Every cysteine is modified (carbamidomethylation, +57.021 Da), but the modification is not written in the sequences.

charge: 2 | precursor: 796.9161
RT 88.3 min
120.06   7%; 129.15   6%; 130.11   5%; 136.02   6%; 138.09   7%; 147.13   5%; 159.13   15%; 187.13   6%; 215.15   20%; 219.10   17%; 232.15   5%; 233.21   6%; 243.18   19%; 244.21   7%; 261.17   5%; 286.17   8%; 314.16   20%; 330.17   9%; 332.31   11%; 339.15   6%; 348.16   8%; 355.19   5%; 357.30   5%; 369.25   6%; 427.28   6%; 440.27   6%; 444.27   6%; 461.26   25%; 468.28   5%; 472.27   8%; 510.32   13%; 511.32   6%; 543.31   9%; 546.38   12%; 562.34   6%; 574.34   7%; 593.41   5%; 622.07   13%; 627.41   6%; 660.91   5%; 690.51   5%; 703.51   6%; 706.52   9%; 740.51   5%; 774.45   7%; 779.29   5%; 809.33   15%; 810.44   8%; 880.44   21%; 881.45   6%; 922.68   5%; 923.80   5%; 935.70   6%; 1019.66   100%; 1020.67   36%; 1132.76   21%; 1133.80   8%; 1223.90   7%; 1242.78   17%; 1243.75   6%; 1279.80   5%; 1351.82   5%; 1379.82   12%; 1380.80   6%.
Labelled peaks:
y1	147.13
y5	593.41
y6	706.52
y8	922.68
y9	1019.66
y9++	510.32
y10	1132.76
y11	1279.80
y13++	740.51
b2	243.18
b3	314.16
b4	461.26
b5	574.34
y1-H2O	129.15
a2	215.15
a3	286.17
a5	546.38
Imm-F	120.06
y9 M+1	1020.67
y10 M+1	1133.80
Rank 1: LEAM[+15.9949]LPTDLAEFVK
ID confidence: 0.99
Mods: oxidation on M4
Elemental formula: C72H117N15O23S
Matched intensity: 49%
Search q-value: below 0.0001
Protein match: Sporozoite protein with an altered thrombospondin repeat SPATR (TGME49_293900, A0A125YR89)
Location: 361-374
Organism: Toxoplasma gondii

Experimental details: The material is from Toxoplasma gondii. The protease used was trypsin. The mass spectrometer was Orbitrap Eclipse. MS2 resolution: low (0.5 m/z tolerance).